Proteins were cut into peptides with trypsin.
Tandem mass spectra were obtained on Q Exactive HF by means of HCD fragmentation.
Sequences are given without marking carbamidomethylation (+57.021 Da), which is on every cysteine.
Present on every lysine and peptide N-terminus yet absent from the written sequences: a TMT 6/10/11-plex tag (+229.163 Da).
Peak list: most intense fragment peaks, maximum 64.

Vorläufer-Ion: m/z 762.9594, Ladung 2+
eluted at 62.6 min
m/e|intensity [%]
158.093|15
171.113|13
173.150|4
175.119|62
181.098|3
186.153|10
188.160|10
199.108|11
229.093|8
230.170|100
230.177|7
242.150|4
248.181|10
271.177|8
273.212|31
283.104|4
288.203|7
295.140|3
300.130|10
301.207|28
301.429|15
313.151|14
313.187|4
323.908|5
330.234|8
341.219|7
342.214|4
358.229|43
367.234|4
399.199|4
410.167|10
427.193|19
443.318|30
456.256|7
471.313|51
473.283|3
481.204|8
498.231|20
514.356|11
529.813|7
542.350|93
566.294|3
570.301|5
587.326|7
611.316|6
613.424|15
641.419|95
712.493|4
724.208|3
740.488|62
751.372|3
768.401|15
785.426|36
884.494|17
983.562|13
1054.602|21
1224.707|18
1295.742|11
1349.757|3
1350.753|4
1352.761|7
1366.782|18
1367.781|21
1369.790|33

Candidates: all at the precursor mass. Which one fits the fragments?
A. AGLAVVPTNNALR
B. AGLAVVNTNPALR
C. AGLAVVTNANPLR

A
Matches (b and y ions) = 15 for A, 13 for B and 13 for C.

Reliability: confident
Fragment matches: {"y1-NH3+": 158.093, "int(GL)": 171.113, "y1+": 175.119, "int(PT-H2O)": 181.098, "int(PT)": 199.108, "int(NN)": 229.093, "intact tag": 230.170, "int(GLA)": 242.150, "y2-NH3+": 271.177, "a1+": 273.212, "y2+": 288.203, "int(PTN-H2O)": 295.140, "int(NNA)": 300.130, "b1+": 301.207, "int(PTN)": 313.151, "a2+": 330.234, "int(GLAV)": 341.219, "y3-NH3+": 342.214, "b2+": 358.229, "int(AVVP)": 367.234, "int(PTNN)": 427.193, "a3+": 443.318, "y4-NH3+": 456.256, "b3+": 471.313, "y4+": 473.283, "int(PTNNA)": 498.231, "a4+": 514.356, "b4+": 542.350, "y5-NH3+": 570.301, "y5+": 587.326, "int(PTNNAL)": 611.316, "a5+": 613.424, "b5+": 641.419, "a6+": 712.493, "b6+": 740.488, "y7-NH3+": 768.401, "y7+": 785.426, "y8+": 884.494, "y9+": 983.562, "y10+": 1054.602, "y12+": 1224.707}